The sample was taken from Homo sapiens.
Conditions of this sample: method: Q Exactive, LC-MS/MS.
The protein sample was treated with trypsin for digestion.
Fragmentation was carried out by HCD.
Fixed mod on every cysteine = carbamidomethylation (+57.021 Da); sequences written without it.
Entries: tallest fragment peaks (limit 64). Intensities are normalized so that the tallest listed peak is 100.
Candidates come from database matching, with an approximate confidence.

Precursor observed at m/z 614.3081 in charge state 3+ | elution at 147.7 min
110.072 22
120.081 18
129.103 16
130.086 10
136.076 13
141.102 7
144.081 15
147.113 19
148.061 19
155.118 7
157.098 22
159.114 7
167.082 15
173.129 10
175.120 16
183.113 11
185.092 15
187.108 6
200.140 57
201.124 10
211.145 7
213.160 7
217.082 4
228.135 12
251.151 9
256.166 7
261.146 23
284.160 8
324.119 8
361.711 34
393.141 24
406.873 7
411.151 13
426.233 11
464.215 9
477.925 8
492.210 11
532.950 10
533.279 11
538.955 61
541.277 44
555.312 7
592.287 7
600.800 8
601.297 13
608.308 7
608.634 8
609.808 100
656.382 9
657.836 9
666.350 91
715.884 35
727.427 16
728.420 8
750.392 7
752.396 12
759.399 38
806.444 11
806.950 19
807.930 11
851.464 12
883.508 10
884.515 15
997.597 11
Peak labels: 175.120: y1 +R; 361.711: y5++; 851.464: y6 +E; 426.233: y6++; 541.277: y8++ +TE; 609.808: y9++ +H; 666.350: y10++ +L; 715.884: y11++ +V; 759.399: y12++ +S; 807.930: y13++ +P; 538.955: y13+++; 324.119: b3 +(pyro)-QDP; 411.151: b4 +S; 600.800: y9-H2O++; 601.297: y9-NH3++; 657.836: y10-NH3++; 750.392: y12-H2O++; 393.141: b4-H2O; 492.210: b5-H2O; 608.308: precursor-H2O+++; 608.634: precursor-NH3+++; 157.098: internal PS-CO; 159.114: internal SV-CO; 167.082: internal PS-H2O; 185.092: internal PS; 187.108: internal SV; 213.160: internal VL; 251.151: internal LH; 284.160: internal PSV; 110.072: H immonium; 120.081: F immonium
Leading candidate: (pyro)-QDPSVLHTEEMRFLR [0.99]
Molecular formula: C80H125N23O25S; Calculated mass: 1839.8938 Da; Precursor mass error: +4.7 ppm; Share of listed intensity explained: 62%; Bond coverage: 9 of 14; Observed mass: 1839.902 Da; Stretches of unproven order: Q1-D2, T8-E9, M11-L14